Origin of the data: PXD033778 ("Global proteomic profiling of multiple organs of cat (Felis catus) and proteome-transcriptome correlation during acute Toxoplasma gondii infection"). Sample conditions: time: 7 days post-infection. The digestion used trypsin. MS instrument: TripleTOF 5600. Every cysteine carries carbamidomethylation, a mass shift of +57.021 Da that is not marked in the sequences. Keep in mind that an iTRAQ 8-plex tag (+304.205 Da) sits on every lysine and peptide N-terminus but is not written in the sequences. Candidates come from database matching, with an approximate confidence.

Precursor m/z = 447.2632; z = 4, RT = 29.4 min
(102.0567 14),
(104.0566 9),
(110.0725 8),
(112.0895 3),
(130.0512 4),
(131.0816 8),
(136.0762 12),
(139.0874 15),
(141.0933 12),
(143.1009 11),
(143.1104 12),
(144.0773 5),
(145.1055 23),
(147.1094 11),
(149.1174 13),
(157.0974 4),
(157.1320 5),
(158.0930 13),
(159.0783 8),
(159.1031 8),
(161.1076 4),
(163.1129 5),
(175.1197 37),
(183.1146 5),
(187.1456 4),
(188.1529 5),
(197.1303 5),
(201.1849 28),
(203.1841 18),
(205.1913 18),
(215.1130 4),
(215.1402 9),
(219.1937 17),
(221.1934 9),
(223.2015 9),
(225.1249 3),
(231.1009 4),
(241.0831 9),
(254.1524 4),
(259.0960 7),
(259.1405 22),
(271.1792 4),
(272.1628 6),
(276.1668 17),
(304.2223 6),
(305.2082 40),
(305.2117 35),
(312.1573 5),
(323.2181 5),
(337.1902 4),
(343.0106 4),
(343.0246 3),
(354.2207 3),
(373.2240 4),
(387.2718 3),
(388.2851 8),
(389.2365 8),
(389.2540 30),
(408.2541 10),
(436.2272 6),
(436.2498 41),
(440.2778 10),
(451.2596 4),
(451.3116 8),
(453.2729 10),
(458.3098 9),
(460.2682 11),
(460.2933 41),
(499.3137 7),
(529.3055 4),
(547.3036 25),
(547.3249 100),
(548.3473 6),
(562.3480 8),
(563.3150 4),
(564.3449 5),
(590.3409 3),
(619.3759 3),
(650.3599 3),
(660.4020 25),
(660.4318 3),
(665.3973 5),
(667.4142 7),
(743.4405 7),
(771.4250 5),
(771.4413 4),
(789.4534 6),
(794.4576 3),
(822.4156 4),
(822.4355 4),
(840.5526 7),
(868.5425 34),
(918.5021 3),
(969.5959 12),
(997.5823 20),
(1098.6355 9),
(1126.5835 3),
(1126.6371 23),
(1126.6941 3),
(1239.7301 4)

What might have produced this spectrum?
MKEELSALTR
Estimated confidence: almost certain, 99%
Could also be: nothing close

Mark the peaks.
* 102.0567 = imm E
* 131.0816 = internal SA-CO
* 158.0930 = y1-NH3
* 159.0783 = internal SA
* 175.1197 = y1
* 187.1456 = internal LT-CO
* 197.1303 = internal LT-H2O
* 215.1402 = internal LT
* 231.1009 = internal EE-CO
* 241.0831 = internal EE-H2O
* 254.1524 = internal LSA-H2O
* 259.0960 = internal EE
* 259.1405 = y2-NH3
* 272.1628 = internal LSA
* 276.1668 = y2
* 305.2117 = cleaved tag
* 389.2540 = y3
* 408.2541 = a1
* 436.2498 = b1
* 460.2933 = y4
* 529.3055 = y5-H2O
* 547.3249 = y5
* 660.4020 = y6
* 771.4413 = y7-H2O
* 789.4534 = y7
* 840.5526 = a2
* 868.5425 = b2
* 918.5021 = y8
* 969.5959 = a3
* 997.5823 = b3
* 1126.6371 = b4
* 1239.7301 = b5